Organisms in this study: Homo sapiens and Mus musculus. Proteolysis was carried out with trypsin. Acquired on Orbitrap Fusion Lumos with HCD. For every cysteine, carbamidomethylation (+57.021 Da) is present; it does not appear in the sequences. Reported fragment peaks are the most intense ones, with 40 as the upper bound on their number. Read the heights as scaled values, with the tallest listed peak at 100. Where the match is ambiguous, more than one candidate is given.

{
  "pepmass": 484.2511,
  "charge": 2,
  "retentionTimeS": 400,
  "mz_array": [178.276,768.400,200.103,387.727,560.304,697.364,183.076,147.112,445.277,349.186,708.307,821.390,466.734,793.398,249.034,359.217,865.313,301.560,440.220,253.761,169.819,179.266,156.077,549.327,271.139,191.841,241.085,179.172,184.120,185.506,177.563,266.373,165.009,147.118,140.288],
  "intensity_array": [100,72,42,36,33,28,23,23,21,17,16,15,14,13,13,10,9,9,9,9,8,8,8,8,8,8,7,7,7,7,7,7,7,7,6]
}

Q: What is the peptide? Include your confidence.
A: AQAHDGAGLK
Confidence: very high, 99%
Lower-ranked matches: none

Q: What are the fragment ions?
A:
768.400,y8+
200.103,b2+
560.304,y6+
697.364,y7+
183.076,b2-NH3+
147.112,y1+
445.277,y5+
349.186,y7++
708.307,b8+
821.390,b9+
793.398,a9+
440.220,y9-NH3++
271.139,b3+

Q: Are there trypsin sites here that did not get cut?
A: The peptide contains none.

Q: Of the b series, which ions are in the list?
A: b2, b3, b8 and b9.